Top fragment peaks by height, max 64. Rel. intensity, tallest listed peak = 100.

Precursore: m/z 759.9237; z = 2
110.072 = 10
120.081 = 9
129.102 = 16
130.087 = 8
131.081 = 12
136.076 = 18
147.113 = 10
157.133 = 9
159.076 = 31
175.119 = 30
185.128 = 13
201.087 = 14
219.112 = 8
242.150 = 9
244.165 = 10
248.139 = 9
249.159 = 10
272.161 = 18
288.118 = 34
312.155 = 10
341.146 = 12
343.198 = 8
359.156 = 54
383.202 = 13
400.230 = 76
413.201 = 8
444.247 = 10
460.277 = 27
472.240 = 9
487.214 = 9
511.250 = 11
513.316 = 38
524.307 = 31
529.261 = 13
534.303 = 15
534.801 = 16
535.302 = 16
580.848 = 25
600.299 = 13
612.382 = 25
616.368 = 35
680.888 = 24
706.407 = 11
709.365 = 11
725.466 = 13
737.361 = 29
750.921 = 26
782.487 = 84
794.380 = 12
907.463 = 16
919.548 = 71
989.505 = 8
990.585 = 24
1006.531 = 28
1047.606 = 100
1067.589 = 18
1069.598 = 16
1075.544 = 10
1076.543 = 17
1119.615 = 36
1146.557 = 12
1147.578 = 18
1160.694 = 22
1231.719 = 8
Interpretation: SAEALGAHGLVLPQR - 0.99
Modified residues: none
Mass error: +0.9 ppm
Share of listed intensity explained: 78%
Backbone bonds with an ion: 12 of 14
Observed mass: 1517.833 Da
Stretches of unproven order: S1-A2, P13-Q14
Assignments: y1 = 175.119, y3 = 400.230, y4 = 513.316, y5 = 612.382, y6 = 725.466, y7 = 782.487, y8 = 919.548, y8 2+ = 460.277, y9 = 990.585, y10 = 1047.606, y10 2+ = 524.307, y11 = 1160.694, y11 2+ = 580.848, y12 = 1231.719, y12 2+ = 616.368, y13 2+ = 680.888, b2 = 159.076, b3 = 288.118, b4 = 359.156, b5 = 472.240, b6 = 529.261, b7 = 600.299, b8 = 737.361, b9 = 794.380, b10 = 907.463, b11 = 1006.531, b12 = 1119.615, y3-NH3 = 383.202, b4-H2O = 341.146, b6-H2O = 511.250, a2 = 131.081, a5 = 444.247, a8 = 709.365, precursor-H2O 2+ = 750.921, int. AL-CO = 157.133, int. AL = 185.128, int. AE = 201.087, int. ALG = 242.150, immonium H = 110.072

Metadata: Proteins were subjected to digestion with trypsin. Spectra were recorded on Q Exactive using HCD fragmentation.